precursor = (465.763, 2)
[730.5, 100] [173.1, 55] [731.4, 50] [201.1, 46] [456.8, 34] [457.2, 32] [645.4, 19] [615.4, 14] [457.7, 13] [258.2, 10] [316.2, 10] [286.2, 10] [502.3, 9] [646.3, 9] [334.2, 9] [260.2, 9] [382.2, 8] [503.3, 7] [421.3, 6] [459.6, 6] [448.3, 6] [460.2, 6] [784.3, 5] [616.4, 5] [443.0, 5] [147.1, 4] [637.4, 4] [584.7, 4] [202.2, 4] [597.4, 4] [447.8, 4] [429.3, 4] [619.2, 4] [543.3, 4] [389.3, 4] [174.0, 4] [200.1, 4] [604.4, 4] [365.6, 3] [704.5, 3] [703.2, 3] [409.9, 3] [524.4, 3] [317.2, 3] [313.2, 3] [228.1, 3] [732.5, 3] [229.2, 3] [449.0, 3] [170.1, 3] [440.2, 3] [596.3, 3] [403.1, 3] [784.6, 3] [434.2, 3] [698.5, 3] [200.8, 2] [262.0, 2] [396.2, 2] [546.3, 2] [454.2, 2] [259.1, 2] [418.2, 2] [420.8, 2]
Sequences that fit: {"SLDLNQIK": 0.98}
Theoretical neutral mass: 929.5182 Da
Matched intensity: 57%
Bond coverage: 6 of 7
Taxon: Prymnesium parvum
Observed mass: 929.511 Da
Peak assignments: 147.1 -> y1 | 173.1 -> a2 | 201.1 -> b2 | 260.2 -> y2 | 316.2 -> b3 | 429.3 -> b4 | 456.8 -> prec-H2O++ | 502.3 -> y4 | 543.3 -> b5 | 615.4 -> y5 | 616.4 -> y5 13C | 730.5 -> y6 | 731.4 -> y6 13C

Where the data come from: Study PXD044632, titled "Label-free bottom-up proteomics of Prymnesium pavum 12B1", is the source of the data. This one is from Prymnesium parvum. Digested with trypsin. Note that the data were acquired on Orbitrap Fusion with CID fragmentation. MS2 resolution: low (0.5 m/z tolerance).